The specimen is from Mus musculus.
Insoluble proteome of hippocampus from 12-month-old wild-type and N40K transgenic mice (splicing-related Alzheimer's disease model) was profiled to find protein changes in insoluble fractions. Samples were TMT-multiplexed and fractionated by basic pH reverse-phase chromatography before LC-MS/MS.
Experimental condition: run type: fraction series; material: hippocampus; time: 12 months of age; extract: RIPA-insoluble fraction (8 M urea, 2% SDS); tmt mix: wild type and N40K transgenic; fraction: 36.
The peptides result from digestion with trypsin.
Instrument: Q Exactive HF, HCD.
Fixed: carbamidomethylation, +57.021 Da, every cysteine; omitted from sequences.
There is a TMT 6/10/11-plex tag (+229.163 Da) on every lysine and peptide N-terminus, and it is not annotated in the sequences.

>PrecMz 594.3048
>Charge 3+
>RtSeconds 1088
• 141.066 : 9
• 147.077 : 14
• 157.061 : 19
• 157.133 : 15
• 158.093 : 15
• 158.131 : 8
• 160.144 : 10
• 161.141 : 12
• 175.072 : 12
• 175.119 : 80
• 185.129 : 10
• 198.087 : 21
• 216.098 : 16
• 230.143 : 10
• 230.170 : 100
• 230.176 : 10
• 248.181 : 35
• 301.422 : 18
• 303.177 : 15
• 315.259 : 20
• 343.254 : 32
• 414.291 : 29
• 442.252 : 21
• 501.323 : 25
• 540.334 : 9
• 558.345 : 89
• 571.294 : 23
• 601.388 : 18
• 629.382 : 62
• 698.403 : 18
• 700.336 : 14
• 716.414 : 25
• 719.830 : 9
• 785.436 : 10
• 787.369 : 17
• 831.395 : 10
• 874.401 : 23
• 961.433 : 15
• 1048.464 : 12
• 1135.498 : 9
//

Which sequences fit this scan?
LASGASSSSSEEQRR (very strong, 99%)

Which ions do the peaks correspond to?
y1	175.119
y3^2+	230.143
y14^2+	719.830
b1	343.254
b2	414.291
b3	501.323
b4	558.345
b5	629.382
b6	716.414
y1-NH3	158.093
y3-NH3	442.252
y4-NH3	571.294
y5-NH3	700.336
y6-NH3	787.369
y7-NH3	874.401
y8-NH3	961.433
y9-NH3	1048.464
y10-NH3	1135.498
b4-H2O	540.334
b6-H2O	698.403
b7-H2O	785.436
a1	315.259
a5	601.388
internal SS-CO	147.077
internal SS-H2O	157.061
internal SS	175.072
internal ASG-H2O	198.087
internal ASG	216.098
whole tag	230.170

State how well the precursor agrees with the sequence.
Theoretical m/z = 594.3044, thus error = +0.7 ppm.

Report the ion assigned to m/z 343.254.
Ion: b1. m/z: 343.254. Corresponds to the first residue (L), charge 1+.